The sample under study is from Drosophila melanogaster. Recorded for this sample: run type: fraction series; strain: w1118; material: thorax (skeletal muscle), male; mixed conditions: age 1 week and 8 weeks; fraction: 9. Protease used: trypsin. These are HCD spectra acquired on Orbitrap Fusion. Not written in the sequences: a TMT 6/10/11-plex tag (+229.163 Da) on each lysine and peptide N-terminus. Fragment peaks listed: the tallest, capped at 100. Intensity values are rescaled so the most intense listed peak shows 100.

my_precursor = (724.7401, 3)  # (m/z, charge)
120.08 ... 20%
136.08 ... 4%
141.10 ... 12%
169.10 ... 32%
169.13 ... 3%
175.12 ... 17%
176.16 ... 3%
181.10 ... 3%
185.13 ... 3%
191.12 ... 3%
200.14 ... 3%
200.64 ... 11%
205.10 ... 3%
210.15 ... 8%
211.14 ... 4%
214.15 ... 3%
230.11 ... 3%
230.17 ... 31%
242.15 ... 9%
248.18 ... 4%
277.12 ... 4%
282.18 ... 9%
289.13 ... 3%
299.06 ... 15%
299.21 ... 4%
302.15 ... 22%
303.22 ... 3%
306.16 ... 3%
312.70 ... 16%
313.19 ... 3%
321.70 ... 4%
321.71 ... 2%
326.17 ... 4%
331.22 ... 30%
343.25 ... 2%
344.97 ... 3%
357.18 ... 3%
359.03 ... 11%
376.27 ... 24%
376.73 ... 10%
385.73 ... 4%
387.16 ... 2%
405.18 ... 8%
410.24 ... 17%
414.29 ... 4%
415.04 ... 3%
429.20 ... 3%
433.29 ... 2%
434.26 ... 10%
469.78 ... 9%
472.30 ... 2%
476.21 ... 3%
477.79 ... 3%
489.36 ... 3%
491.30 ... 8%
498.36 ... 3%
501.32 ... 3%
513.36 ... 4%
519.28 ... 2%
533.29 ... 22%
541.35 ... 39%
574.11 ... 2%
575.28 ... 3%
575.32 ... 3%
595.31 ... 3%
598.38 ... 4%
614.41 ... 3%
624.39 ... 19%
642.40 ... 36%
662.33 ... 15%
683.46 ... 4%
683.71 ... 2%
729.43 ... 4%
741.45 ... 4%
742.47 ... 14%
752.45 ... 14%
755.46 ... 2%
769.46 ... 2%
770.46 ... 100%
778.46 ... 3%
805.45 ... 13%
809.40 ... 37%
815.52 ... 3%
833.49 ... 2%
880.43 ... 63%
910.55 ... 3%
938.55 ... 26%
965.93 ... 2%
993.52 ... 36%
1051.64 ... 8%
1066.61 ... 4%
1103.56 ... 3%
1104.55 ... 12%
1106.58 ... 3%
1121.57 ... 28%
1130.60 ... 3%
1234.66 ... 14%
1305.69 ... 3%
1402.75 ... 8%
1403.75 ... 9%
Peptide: TPLTQPALQLAFEQVMR - near certain
Theoretical neutral mass: 2171.1976 Da | Mass error: +0.4 ppm | Cleavages seen: 14 of 16 | Protein match: Ubiquitin conjugation factor E4 B (Ube4B, Q9VK44) | Residues: 368-384 | Neutral mass: 2171.198 Da
Matched peaks: 120.08: immonium F; 141.10: int. PA-CO; 169.10: int. PA; 175.12: y1; 185.13: int. AL; 211.14: int. PL; 214.15: int. LQ-CO; 230.11: int. TQ; 230.17: whole tag; 242.15: int. LQ; 277.12: int. FE; 282.18: int. PAL; 289.13: y2-NH3; 303.22: a1; 306.16: y2; 313.19: int. ALQ; 331.22: b1; 357.18: int. EQV; 387.16: int. FEQ-H2O; 405.18: int. FEQ; 410.24: int. QPAL; 476.21: int. AFEQ; 513.36: a3; 533.29: y4; 541.35: b3; 614.41: a4; 624.39: b4-H2O; 642.40: b4; 662.33: y5; 742.47: a5; 752.45: b5-H2O; 770.46: b5; 809.40: y6; 880.43: y7; 910.55: a7; 938.55: b7; 993.52: y8; 1051.64: b8; 1103.56: y9-H2O; 1104.55: y9-NH3; 1121.57: y9; 1234.66: y10; 1305.69: y11; 1402.75: y12; 1403.75: y12 isotope